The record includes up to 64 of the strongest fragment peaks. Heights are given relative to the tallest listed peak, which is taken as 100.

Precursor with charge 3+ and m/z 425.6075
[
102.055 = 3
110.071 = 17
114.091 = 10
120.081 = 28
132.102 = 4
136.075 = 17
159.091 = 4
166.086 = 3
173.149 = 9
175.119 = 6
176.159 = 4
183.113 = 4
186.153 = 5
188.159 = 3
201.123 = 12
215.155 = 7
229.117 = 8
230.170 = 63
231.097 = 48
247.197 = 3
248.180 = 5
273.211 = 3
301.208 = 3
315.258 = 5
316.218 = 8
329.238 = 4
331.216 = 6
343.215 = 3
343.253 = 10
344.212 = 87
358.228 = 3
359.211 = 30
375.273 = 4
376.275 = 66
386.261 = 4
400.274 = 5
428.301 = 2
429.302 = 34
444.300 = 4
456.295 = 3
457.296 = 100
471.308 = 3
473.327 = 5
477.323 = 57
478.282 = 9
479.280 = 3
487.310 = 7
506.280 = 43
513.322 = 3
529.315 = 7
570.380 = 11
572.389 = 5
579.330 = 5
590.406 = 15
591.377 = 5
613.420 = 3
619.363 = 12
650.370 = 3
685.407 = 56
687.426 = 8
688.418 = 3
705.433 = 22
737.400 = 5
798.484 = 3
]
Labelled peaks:
  376.275 y_1
  477.323 y_2
  590.406 y_3
  705.433 y_4
  344.212 b_1
  457.296 b_2
  570.380 b_3
  685.407 b_4
  798.484 b_5
  687.426 y_4-H2O
  316.218 a_1
  429.302 a_2
  201.123 internal-ID-CO
  229.117 internal-ID
  230.170 intact tag
Assignment: [TMT6plex]-NIIDLTK[TMT6plex]
Match confidence: 99%
Modified residues: a TMT 6/10/11-plex tag on the N-terminus and a TMT 6/10/11-plex tag on K7 | Elemental formula: C52[13C]8H105N11[15N]2O16 | Calculated monoisotopic mass: 1273.8011 Da | Precursor mass error: -0.4 ppm | Matched intensity: 59% | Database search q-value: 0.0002 | Peptide ends: one end was not made by the enzyme | Stretches of unproven order: none

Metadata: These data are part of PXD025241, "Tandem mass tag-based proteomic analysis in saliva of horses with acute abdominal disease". Origin (species): Equus caballus. Conditions of this sample: material: saliva; mixed conditions: acute abdominal disease and healthy horses with pooled internal standard. The digesting enzyme was trypsin. Spectra from Q Exactive Plus.